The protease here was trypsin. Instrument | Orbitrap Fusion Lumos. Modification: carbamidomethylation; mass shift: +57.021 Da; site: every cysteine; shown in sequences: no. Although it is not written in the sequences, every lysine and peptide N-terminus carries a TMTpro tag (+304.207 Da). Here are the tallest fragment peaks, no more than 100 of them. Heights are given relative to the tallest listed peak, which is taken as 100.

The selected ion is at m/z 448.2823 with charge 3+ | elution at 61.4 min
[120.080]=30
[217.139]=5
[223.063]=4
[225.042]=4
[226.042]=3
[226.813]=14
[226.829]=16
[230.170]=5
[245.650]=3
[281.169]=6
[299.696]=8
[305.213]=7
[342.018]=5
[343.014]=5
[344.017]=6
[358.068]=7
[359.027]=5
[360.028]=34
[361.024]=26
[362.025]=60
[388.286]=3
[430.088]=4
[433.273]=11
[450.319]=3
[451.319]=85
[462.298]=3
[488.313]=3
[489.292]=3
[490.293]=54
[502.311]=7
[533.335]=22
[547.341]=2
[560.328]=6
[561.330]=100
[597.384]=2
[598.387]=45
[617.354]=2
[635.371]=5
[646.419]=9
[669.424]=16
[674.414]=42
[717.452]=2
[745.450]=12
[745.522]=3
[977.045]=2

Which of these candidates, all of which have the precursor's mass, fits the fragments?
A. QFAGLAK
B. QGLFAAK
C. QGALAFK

Best fit: C

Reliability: 0.99
Fragment annotation:
120.080	Imm-F
299.696	y2²⁺
305.213	cleaved tag
433.273	b1
451.319	y1
462.298	a2
490.293	b2
533.335	a3
561.330	b3
598.387	y2
646.419	a4
669.424	y3
674.414	b4
717.452	a5
745.450	b5